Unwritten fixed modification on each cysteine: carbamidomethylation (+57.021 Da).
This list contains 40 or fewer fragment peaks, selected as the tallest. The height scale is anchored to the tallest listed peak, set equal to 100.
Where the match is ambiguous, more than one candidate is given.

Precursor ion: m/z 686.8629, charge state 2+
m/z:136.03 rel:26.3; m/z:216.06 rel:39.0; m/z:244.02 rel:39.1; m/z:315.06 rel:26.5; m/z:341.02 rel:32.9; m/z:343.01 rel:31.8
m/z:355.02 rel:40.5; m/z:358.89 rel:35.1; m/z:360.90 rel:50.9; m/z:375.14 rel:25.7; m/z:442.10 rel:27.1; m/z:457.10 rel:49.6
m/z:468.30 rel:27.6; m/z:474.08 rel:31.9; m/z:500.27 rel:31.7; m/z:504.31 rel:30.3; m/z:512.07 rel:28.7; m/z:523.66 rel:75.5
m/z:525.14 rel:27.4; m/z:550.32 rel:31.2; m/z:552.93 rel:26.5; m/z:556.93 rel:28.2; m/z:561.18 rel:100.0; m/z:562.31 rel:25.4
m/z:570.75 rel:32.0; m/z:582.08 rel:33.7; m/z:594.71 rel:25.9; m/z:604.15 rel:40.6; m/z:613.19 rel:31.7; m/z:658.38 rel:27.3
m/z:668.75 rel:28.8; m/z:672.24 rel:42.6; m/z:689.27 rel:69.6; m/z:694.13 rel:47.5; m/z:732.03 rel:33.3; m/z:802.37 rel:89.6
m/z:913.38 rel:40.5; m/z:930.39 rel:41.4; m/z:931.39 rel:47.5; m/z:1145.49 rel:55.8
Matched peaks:
- y(3), 375.14
- y(4), 504.31
- y(5), 561.18
- y(6), 689.27
- y(7), 802.37
- y(8), 930.39
- y(10), 1145.49
- b(3), 315.06
- y(5) M+1, 562.31
Leading candidate: LNSQQLQGELSR
Confidence: confident
PTMs: none; Calculated mass: 1371.7106 Da; Mass error: +0.4 ppm; Bond coverage: 8 of 11; Source protein: Basic region leucine zipper (Tery_3889, Q10XU9); Residues: 4-15; Organism: Trichodesmium erythraeum

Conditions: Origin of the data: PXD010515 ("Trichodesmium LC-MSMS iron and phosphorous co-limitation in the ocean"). Source species: Trichodesmium erythraeum IMS101. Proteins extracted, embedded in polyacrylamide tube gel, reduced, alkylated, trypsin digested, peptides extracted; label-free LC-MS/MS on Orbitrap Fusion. Sample conditions: strain: IMS101. The sample was digested using trypsin. Instrument used: Orbitrap Fusion. Low-resolution MS/MS; allow 0.5 m/z on fragment masses.